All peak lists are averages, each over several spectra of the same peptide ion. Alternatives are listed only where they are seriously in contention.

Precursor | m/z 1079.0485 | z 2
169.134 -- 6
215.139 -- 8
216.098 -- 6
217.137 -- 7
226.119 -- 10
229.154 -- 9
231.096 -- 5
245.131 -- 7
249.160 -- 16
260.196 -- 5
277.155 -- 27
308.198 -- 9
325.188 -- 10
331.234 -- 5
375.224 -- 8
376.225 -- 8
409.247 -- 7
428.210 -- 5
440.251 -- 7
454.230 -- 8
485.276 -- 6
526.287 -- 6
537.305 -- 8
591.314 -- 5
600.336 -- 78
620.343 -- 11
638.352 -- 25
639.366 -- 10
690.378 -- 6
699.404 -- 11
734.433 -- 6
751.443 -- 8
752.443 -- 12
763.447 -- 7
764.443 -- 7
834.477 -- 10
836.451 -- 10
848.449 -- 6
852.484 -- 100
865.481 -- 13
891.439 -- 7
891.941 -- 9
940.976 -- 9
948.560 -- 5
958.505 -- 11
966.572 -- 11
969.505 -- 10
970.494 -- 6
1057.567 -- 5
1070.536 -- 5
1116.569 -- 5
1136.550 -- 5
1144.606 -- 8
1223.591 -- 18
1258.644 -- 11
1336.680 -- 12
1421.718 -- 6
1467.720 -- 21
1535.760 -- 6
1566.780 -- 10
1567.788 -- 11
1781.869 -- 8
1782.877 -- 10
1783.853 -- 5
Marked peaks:
b2: 277.155
y12: 1467.720
y10: 1223.591
a2: 249.160
y11: 1336.680
y13 M+1: 1567.788
y15 M+1: 1782.877
y13: 1566.780
y15++ M+1: 891.941
y16++: 940.976
b3: 376.225
y15: 1781.869
y15++: 891.439
y6: 763.447
b6: 690.378
y9: 1136.550
b5: 591.314
y3: 331.234
y15 M+2: 1783.853
y2: 260.196
p-NH3++: 1070.536
Top candidate: YLVSQVMLSEEDRFEALK, probability 99%
Mods: none | Formula: C96H153N23O31S | Calculated mass: 2156.0824 Da | Protein match: Malate:quinone oxidoreductase (mqo, P33940) | Location: 385-402 | Taxon: Escherichia coli | Residues the ladder does not order: Y1-L2, S4-Q5, E10-D12, R13-E15, L17-K18

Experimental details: Sample species: Escherichia coli. Fragment ions were generated by HCD.